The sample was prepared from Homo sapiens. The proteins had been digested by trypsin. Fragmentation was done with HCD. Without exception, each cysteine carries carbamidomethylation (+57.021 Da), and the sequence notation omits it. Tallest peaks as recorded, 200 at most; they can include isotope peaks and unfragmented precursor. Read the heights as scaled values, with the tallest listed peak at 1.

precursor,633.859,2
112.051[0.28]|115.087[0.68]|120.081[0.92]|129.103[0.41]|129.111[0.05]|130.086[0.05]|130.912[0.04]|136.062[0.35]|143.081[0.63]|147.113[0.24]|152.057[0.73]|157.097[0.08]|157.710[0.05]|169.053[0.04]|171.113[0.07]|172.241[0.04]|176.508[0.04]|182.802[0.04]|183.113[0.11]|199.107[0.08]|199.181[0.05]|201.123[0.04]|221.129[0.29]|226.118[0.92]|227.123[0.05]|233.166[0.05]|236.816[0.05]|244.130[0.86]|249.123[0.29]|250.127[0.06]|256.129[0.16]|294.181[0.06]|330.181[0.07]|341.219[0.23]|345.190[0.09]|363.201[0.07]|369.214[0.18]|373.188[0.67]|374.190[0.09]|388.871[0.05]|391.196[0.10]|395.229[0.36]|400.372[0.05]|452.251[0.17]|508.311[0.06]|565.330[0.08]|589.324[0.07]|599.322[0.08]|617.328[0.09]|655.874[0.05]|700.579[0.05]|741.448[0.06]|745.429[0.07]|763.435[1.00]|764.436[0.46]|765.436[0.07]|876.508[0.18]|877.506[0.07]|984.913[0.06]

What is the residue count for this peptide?
It has 11 residues.

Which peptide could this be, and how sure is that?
{"(carb)-VTFLPTGITFK": "high"}

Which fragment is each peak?
763.435 is y7 | 120.081 is imm F | 226.118 is b2-H2O | 244.130 is b2 | 115.087 is a1 | 373.188 is b3-H2O | 143.081 is b1 | 764.436 is y7 isotope | 129.103 is y1-H2O | 395.229 is y3 | 221.129 is int TF-CO | 249.123 is int TF | 147.113 is y1 | 369.214 is int LPTG | 256.129 is int PTG | 391.196 is b3 | 617.328 is int PTGITF | 374.190 is b3-H2O isotope | 199.107 is int PT | 565.330 is y5 | 745.429 is y7-H2O | 363.201 is a3 | 765.436 is y7 2nd isotope | 171.113 is int GI | 508.311 is y4 | 294.181 is y2 | 250.127 is int TF isotope | 227.123 is b2-H2O isotope | 130.086 is y1-NH3